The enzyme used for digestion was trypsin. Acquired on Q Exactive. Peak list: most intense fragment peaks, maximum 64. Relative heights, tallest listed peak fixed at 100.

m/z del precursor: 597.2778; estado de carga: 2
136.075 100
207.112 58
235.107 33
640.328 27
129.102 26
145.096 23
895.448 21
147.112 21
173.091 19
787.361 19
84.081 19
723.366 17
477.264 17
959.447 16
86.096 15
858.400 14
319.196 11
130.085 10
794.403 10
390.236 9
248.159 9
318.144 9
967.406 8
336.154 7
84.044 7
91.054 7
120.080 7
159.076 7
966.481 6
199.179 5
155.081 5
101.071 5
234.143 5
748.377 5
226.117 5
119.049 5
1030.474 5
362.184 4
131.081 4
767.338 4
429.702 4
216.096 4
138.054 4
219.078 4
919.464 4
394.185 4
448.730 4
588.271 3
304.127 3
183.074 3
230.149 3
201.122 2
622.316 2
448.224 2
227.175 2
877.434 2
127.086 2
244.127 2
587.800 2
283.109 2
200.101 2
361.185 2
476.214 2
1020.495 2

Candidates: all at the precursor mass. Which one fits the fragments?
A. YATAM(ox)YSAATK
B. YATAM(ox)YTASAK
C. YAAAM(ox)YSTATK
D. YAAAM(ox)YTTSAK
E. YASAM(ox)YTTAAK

The answer is A.

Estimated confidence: firm
Fragment matches: 147.112 (y1) | 248.159 (y2) | 319.196 (y3) | 390.236 (y4) | 477.264 (y5) | 640.328 (y6) | 787.361 (y7) | 394.185 (y7++) | 858.400 (y8) | 429.702 (y8++) | 959.447 (y9) | 1030.474 (y10) | 235.107 (b2) | 336.154 (b3) | 129.102 (y1-H2O) | 130.085 (y1-NH3) | 230.149 (y2-H2O) | 622.316 (y6-H2O) | 723.366 (y7-CH4SO) | 362.184 (y7-CH4SO++) | 794.403 (y8-CH4SO) | 895.448 (y9-CH4SO) | 966.481 (y10-CH4SO) | 318.144 (b3-H2O) | 207.112 (a2) | 588.271 (precursor-H2O++) | 131.081 (internal-SA-CO) | 145.096 (internal-AT-CO) | 155.081 (internal-AT-H2O) | 159.076 (internal-SA) | 173.091 (internal-AT) | 219.078 (internal-AM(ox)) | 226.117 (internal-ATA-H2O) | 244.127 (internal-ATA) | 84.081 (imm(K-NH3)) | 136.075 (imm(Y))